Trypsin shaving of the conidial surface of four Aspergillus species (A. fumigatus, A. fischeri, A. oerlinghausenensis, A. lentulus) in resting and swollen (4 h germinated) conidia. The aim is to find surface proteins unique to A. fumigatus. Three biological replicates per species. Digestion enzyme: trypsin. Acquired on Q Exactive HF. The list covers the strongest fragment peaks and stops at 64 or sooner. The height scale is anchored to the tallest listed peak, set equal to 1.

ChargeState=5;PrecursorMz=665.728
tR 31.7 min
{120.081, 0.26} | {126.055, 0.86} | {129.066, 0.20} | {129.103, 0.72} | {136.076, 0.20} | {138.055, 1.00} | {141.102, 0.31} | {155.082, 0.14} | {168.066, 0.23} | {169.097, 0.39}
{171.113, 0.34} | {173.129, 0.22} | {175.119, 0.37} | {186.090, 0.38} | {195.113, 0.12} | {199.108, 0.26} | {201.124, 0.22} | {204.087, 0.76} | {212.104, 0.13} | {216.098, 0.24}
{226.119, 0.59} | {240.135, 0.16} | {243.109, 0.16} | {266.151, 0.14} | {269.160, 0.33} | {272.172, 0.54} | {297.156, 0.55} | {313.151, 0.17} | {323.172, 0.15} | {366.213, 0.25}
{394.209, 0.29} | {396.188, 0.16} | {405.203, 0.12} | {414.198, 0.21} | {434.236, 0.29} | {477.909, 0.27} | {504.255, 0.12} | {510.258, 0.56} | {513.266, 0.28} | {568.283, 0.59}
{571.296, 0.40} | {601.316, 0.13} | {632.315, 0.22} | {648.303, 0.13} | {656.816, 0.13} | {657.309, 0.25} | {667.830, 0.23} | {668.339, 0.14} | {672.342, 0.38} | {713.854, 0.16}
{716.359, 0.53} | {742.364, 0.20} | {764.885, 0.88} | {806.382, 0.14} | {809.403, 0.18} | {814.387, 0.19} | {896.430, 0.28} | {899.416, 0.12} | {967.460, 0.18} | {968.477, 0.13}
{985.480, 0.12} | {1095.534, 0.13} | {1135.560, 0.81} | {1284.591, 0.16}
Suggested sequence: TPSQVSNDRPGSSLGQGQPPAGAPAASHTHTASR
ID confidence: 99%
Modifications: none
Elemental formula: C136H218N48O50
Matched intensity: 65%
Precursor neutral mass: 3323.604 Da
Residues whose order the peaks leave open: T1-P2, S3-Q4, S6-R9, P10-S13, G17-Q18, G22-A23, P24-A25, T31-S33
Matched peaks:
175.12 → y1
434.24 → y4
571.30 → y5
672.34 → y6
809.40 → y7
405.20 → y7(2+)
896.43 → y8
967.46 → y9
1135.56 → y11
568.28 → y11(2+)
632.32 → y13(2+)
667.83 → y14(2+)
716.36 → y15(2+)
477.91 → y15(3+)
764.89 → y16(2+)
510.26 → y16(3+)
199.11 → b2
414.20 → b4
513.27 → b5
985.48 → b9
657.31 → b13(2+)
713.85 → b14(2+)
742.36 → b15(2+)
806.38 → b16(2+)
1095.53 → b23(2+)
396.19 → b4-18
648.30 → b13-18(2+)
171.11 → a2
129.07 → AG internal
141.10 → PA-28 internal
155.08 → PG internal
169.10 → PA internal
173.13 → SL-28 internal
195.11 → PP internal
201.12 → SL internal
216.10 → SQ internal
226.12 → QP internal
240.14 → APA internal
243.11 → GQG internal
266.15 → PPA internal
297.16 → PAGA internal
313.15 → PSQ internal
323.17 → QPP internal
394.21 → QPPA internal